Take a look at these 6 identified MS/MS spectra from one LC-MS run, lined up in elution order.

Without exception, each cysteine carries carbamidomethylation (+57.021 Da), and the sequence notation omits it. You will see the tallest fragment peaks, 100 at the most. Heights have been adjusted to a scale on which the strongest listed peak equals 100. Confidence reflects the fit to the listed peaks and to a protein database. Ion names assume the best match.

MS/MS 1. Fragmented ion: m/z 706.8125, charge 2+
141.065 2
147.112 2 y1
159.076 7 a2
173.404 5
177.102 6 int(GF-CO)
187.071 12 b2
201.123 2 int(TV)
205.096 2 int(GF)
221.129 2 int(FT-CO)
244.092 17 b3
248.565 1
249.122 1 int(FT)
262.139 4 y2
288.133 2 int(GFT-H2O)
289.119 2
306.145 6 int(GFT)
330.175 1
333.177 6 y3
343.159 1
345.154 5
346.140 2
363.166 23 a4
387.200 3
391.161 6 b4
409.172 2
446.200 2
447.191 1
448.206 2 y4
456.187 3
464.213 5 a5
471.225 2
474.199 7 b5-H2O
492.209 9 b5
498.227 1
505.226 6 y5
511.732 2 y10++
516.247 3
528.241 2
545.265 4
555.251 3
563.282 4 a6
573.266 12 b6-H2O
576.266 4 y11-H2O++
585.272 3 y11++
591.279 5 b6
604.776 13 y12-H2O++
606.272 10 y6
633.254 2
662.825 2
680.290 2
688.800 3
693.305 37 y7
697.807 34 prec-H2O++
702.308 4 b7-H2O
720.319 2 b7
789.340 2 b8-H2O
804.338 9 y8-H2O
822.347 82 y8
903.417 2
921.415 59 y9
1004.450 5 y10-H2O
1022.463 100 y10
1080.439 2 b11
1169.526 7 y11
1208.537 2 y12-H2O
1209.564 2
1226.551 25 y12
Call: GEGFTVESTGDADK - very high, 99%

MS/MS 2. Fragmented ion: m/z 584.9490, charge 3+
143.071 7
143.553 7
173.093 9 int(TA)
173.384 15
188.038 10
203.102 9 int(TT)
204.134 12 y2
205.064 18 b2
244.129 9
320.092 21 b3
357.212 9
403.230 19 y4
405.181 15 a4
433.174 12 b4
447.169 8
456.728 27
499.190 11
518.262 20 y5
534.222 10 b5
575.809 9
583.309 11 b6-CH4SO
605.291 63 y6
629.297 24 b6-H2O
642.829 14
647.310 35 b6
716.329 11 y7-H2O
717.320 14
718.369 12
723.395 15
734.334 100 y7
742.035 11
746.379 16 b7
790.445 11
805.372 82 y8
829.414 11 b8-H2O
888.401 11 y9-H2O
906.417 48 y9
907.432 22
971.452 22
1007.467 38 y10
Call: GM[Oxidation]DITIVTTAESDAQGK - very high, 99%

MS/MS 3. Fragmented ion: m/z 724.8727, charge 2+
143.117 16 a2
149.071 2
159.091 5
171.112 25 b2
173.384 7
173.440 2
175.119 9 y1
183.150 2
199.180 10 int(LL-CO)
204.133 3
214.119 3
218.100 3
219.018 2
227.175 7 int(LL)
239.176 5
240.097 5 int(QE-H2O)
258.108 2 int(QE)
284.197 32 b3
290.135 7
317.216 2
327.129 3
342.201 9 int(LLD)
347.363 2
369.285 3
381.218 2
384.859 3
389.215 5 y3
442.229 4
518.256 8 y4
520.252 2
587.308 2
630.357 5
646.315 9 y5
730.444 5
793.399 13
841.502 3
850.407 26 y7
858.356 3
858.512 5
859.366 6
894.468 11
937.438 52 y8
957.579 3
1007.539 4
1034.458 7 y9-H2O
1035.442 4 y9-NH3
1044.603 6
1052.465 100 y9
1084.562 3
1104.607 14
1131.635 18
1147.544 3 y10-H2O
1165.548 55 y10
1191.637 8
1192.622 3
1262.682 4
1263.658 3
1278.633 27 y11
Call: AVLLDSGFQEVDR - very high, 99%
Probably mixed in: WMSSVQAQTILGK [z=2] - 204.133 = y2, 317.216 = y3, 730.444 = y7, 957.579 = y9, 1044.603 = y10, 1131.635 = y11, 1262.682 = y12

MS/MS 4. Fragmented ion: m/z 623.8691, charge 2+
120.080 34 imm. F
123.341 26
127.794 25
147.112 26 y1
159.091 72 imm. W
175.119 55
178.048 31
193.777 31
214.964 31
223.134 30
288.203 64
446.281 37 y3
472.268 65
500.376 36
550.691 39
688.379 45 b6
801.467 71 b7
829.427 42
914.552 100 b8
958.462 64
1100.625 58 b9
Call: FLRDGVILWK - high, 90%

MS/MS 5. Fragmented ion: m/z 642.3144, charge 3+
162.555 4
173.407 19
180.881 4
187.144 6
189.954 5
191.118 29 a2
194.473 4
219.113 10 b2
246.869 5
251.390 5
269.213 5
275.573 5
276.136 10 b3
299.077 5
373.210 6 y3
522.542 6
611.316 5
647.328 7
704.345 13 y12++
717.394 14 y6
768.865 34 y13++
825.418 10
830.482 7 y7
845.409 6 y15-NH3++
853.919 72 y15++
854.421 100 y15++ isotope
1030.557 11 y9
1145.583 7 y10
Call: AFGLEDFDAELSTRPEK - very high, 99%

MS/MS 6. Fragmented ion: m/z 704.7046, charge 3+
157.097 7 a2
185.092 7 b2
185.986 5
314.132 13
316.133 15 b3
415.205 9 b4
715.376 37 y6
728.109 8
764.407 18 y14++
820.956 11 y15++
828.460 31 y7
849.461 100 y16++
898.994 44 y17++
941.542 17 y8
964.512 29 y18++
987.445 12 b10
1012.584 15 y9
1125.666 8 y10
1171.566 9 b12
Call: SPMVGLSDAELAILGEEKPR - very high, 99%

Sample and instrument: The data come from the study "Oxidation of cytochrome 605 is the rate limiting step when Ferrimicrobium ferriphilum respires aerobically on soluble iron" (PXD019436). The sample under study is from Ferrimicrobium acidiphilum DSM 19497. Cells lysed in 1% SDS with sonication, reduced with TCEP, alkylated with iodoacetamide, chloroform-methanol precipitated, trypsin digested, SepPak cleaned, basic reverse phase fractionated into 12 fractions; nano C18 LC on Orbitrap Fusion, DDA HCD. The sample: strain: DSM 19497; material: cells. Cleavage enzyme: trypsin. Fragmentation by HCD; spectra measured on Orbitrap Fusion.